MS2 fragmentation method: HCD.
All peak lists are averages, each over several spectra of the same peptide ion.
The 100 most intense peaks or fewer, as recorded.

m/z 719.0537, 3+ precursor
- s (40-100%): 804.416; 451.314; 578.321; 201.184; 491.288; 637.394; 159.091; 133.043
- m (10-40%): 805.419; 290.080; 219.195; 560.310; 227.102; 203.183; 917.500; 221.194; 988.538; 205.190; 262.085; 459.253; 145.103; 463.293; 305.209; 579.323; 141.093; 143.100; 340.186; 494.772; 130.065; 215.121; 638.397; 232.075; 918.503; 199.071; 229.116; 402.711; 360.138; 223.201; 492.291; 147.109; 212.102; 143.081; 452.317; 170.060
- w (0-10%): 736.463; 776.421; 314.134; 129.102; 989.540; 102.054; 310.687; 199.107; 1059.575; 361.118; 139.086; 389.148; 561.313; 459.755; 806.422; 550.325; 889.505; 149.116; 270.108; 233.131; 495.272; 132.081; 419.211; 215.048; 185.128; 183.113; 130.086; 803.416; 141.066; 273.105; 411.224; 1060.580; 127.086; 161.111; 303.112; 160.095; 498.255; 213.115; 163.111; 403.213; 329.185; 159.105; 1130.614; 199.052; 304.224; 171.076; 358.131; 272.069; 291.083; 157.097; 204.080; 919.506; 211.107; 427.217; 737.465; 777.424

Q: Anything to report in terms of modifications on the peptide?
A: Yes, the peptide has an iTRAQ 8-plex tag on the N-terminus, carbamidomethylation on C9 and an iTRAQ 8-plex tag on K13.

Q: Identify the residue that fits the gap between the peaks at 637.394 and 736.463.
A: Subtraction gives 99.069, which matches the residue mass of valine (V) (99.068).

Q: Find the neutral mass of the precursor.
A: Evaluating 3 × (m/z − 1.00728) gives 2154.139 Da.

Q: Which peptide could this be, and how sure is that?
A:
1. (itraq8)-WSPELAAAC(cam)EVWK(itraq8) [0.99]

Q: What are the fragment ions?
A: 102.054 -> immonium E, 133.043 -> immonium C(cam), 159.091 -> immonium W, 160.095 -> immonium W 13C, 303.112 -> int AAC(cam), 305.209 -> tag ion, 310.687 -> y2-NH3^2, 314.134 -> int SPE, 340.186 -> int PEL, 361.118 -> int AC(cam)E, 389.148 -> int C(cam)EV, 411.224 -> int PELA, 427.217 -> int SPEL, 451.314 -> y1, 452.317 -> y1 13C, 463.293 -> a1, 491.288 -> b1, 492.291 -> b1 13C, 550.325 -> a2, 560.310 -> b2-H2O, 561.313 -> b2-H2O 13C, 578.321 -> b2, 579.323 -> b2 13C, 637.394 -> y2, 638.397 -> y2 13C, 736.463 -> y3, 737.465 -> y3 13C, 776.421 -> a4, 777.424 -> a4 13C, 804.416 -> b4, 805.419 -> b4 13C, 806.422 -> b4 13C2, 889.505 -> a5, 917.500 -> b5, 918.503 -> b5 13C, 919.506 -> b5 13C2, 988.538 -> b6, 989.540 -> b6 13C, 1059.575 -> b7, 1060.580 -> b7 13C, 1130.614 -> b8

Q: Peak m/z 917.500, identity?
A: The ion b5 accounts for m/z 917.500: the first 5 residues (WSPEL), charge 1+.

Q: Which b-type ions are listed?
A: b1, b2, b4, b5, b6, b7 and b8.